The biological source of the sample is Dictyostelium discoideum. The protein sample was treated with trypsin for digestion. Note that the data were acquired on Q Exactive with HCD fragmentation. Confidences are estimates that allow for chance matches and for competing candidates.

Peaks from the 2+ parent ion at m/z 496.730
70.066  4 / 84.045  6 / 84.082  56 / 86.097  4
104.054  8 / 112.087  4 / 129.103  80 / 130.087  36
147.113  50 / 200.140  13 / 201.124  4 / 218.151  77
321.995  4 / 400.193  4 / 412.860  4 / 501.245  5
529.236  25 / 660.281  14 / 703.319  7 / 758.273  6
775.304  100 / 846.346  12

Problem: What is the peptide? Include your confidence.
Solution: RNEEMDAK (high)

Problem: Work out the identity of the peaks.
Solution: E-H2O immonium (84.045), K-NH3 immonium (84.082), M immonium (104.054), R-NH3 immonium (112.087), y1-H2O (129.103), y1-NH3 (130.087), y1 (147.113), y2-H2O (200.140), y2-NH3 (201.124), y2 (218.151), b3 (400.193), a4 (501.245), b4 (529.236), b5 (660.281), b6-NH3 (758.273), b6 (775.304), b7 (846.346)

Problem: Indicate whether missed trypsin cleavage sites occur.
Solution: The number of missed sites is 1: after R1.

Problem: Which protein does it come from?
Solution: PH domain-containing protein DDB_G0275795 (DDB_G0275795, Q1ZXL0), residues 560 to 567.

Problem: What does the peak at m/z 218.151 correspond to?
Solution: The identity of the m/z 218.151 peak is y2: the last 2 residues (AK), charge 1+.

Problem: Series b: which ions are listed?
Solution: b3, b4, b5, b6 and b7.